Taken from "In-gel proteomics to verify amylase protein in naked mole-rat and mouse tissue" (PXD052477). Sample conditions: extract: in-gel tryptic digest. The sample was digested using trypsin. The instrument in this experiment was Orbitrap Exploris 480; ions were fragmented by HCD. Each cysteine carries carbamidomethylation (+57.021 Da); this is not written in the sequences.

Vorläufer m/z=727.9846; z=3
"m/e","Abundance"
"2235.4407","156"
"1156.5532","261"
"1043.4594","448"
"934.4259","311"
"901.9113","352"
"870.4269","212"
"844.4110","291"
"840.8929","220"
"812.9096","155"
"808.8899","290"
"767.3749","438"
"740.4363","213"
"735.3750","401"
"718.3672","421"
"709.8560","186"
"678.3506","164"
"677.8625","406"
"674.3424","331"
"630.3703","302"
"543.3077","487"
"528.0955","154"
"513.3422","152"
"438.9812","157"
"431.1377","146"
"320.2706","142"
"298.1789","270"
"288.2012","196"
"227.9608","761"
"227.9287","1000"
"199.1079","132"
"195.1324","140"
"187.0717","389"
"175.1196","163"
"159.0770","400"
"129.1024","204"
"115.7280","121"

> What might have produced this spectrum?
DAEDAM(+15.99)DAM(+15.99)DGAVLDGRELR, probability 0.99

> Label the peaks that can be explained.
159.0770 -> a2, 175.1196 -> y1, 187.0717 -> b2, 288.2012 -> y2, 431.1377 -> b4, 543.3077 -> y10^2+, 630.3703 -> y5, 674.3424 -> y12^2+, 677.8625 -> y13-CH4SO^2+, 709.8560 -> y13^2+, 735.3750 -> y14-CH4SO^2+, 767.3749 -> y14^2+, 808.8899 -> y15-CH4SO^2+, 840.8929 -> y15^2+

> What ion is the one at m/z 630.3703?
The ion y5 accounts for m/z 630.3703: the last 5 residues (GRELR), charge 1+.

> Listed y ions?
y1, y2, y5, y10, y12, y13, y14 and y15.

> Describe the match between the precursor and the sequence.
The deviation from the calculated m/z of 727.9844 is +0.3 ppm.

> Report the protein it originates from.
Serine/arginine-rich splicing factor 2 (Srsf2, Q62093, Mus musculus), residues 67 to 86.